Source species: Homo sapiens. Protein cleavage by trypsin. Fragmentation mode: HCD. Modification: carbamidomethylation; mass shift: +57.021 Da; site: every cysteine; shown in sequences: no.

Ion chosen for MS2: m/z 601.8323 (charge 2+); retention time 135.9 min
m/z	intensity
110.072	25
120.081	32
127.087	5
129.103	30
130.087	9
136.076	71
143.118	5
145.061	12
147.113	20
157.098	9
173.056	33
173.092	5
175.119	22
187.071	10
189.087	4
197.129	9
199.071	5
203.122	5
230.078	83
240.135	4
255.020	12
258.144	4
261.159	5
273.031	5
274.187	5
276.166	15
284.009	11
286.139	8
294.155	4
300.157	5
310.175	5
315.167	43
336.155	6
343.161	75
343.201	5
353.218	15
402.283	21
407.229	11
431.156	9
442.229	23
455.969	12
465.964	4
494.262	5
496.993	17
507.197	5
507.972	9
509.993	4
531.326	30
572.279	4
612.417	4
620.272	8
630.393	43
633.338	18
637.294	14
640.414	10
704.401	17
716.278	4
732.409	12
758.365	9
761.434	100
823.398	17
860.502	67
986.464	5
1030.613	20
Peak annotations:
147.11,y1 +K
402.28,y3 +VR
531.33,y4 +E
630.39,y5 +V
761.43,y6 +M
860.50,y7 +V
1030.61,y9 +GL
173.06,b1 +[Carbamyl]-E
230.08,b2 +G
343.16,b3 +L
442.23,b4 +V
129.10,y1-H2O
130.09,y1-NH3
145.06,a1
315.17,a3
Shortlist:
1. [Carbamyl]-EGLVMVEVRK, 0.99
Chemical formula: C51H91N15O16S
Intensity explained: 54%
Bond coverage: 8 of 9
Protein: Staphylococcal nuclease domain-containing protein 1 (SND1, Q7KZF4)
Species: Homo sapiens